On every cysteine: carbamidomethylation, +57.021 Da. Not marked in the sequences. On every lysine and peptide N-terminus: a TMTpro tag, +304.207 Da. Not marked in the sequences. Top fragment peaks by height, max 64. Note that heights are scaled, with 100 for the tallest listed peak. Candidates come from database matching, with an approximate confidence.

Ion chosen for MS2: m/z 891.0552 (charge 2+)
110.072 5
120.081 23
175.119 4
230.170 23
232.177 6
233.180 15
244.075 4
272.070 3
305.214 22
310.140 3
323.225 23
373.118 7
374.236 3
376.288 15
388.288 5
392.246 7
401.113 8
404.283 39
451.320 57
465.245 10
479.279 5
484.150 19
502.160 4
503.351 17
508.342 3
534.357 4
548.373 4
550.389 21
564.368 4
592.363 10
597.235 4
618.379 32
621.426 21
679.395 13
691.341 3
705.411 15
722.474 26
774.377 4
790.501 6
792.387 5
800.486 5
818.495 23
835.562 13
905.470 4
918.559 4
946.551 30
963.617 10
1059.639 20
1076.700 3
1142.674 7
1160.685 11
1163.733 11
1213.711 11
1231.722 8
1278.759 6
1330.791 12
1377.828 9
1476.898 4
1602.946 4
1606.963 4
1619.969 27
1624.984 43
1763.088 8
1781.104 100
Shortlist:
#1 VVDSLQLTAVK, confident
Elemental formula: C68[13C]14H143N15[15N]4O23 | Monoisotopic mass: 1780.0955 Da | Share of listed intensity explained: 63% | Bond coverage: 10 of 10 | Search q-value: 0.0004 | Organism: Python bivittatus | Precursor neutral mass: 1780.096 Da
Annotated peaks: 1781.104: parent; 451.320: y1; 404.283: b1; 618.379: b3; 946.551: b6; 722.474: y4; 818.495: b5; 305.214: intact tag; 550.389: y2; 621.426: y3; 1059.639: b7; 503.351: b2; 376.288: a1; 705.411: b4; 835.562: y5; 1330.791: b10; 1163.733: y8; 1160.685: b8; 1213.711: b9-H2O; 963.617: y6; 1377.828: y10; 1231.722: b9; 1142.674: b8-H2O; 1278.759: y9; 790.501: a5; 800.486: b5-H2O; 918.559: a6; 1076.700: y7

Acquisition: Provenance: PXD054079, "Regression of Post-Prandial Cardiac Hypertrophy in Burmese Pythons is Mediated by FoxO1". The sample originates from Python bivittatus. The study asks how post-prandial cardiac hypertrophy in Burmese pythons regresses during fasting after a meal. Python ventricular tissue from several feeding timepoints (2 pythons per timepoint, 2 preparations per ventricle) was profiled by TMT-based proteomics alongside transcriptomics, and FoxO1 function was tested in cultured cardiomyocytes treated with post-fed python plasma. Experimental condition: material: heart ventricle tissue; mixed: pooled feeding timepoints (TMT multiplex). Enzymatic digestion was performed using trypsin. Mass spectrometer used: Q Exactive HF-X. These are deconvoluted peaks, so an ion of higher charge, the precursor included, can appear at its 1+ m/z.